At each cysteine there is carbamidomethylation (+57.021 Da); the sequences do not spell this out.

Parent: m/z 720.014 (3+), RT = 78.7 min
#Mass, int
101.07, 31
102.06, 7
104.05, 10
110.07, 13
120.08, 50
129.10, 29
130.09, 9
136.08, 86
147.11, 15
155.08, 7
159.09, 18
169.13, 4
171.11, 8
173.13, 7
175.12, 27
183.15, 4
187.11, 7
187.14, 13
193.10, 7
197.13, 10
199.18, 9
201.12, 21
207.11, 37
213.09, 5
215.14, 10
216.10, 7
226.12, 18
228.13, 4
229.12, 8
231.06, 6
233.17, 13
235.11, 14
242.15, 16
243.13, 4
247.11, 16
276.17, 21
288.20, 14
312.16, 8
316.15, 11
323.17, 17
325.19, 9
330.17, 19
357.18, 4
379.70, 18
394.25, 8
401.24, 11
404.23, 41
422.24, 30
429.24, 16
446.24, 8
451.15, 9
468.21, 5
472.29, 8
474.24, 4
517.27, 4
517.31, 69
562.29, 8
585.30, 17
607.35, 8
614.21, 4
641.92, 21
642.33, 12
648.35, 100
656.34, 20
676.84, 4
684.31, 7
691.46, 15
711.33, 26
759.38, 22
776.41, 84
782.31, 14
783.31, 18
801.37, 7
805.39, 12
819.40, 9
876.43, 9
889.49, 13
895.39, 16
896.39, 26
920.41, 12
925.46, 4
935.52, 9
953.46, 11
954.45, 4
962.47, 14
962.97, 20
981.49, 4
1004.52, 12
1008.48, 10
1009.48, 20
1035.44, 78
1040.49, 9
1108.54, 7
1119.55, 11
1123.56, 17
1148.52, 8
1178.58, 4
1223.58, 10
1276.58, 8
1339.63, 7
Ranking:
* AYPPQVYGYDDLQMLQTR, 99%
Matched intensity: 48%; Taxon: Homo sapiens; Order taken from the database: A1-Y2, P3-V6
Labelled peaks: 101.07 immonium Q, 104.05 immonium M, 136.08 immonium Y, 175.12 y1, 207.11 a2, 235.11 b2, 276.17 y2, 323.17 internal-PPQ, 325.19 internal-PQV, 357.18 internal-DLQ, 379.70 y6-H2O^2, 404.23 y3, 422.24 internal-PPQV, 451.15 internal-GYDD, 474.24 internal-MLQT, 517.31 y4, 585.30 internal-PPQVY, 642.33 internal-PPQVYG, 648.35 y5, 656.34 b6, 759.38 y6-NH3, 776.41 y6, 819.40 b7, 876.43 b8, 889.49 y7, 953.46 y16-H2O^2, 962.47 y16^2, 962.97 y16^2 M+1, 1004.52 y8, 1119.55 y9, 1339.63 y11

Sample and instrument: The specimen is from Homo sapiens. Fragmentation type: HCD.